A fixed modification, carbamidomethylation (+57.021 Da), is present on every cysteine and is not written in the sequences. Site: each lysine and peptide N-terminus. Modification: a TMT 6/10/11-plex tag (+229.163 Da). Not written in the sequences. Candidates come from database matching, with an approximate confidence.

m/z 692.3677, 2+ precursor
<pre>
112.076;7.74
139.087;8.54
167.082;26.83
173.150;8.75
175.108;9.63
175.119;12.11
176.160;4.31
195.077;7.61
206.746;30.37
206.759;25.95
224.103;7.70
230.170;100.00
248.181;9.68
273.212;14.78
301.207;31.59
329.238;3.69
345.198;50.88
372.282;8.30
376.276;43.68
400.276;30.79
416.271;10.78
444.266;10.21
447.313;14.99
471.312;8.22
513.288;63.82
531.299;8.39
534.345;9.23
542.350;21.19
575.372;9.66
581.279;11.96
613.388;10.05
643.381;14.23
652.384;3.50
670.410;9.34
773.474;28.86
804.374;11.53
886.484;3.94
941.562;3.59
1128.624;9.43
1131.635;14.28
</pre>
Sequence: DVS(ph)PTQAK, 98%
PTMs: phosphorylation on S3
Molecular formula: C51[13C]8H101N12[15N]2O21P
Matched intensity: 49%
Bond coverage: 6 of 7
Precursor neutral mass: 1382.721 Da
Residues the ladder does not order: P4-T5
Annotation: {"230.170": "intact tag", "345.198": "b1", "376.276": "y1", "416.271": "a2", "444.266": "b2", "447.313": "y2", "513.288": "b3-H3PO4", "575.372": "y3", "643.381": "parent-H3PO4²⁺", "773.474": "y5", "941.562": "y7-H3PO4"}

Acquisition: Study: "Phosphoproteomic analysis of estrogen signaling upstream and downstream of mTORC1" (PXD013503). In terms of species, the sample is from Homo sapiens. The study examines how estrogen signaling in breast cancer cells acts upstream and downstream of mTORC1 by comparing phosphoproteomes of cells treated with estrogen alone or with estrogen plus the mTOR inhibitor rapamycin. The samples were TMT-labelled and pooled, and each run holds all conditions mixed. Experimental condition: strain: MCF-7; material: cells; mixed conditions: estrogen; estrogen plus rapamycin. Data were collected on Q Exactive.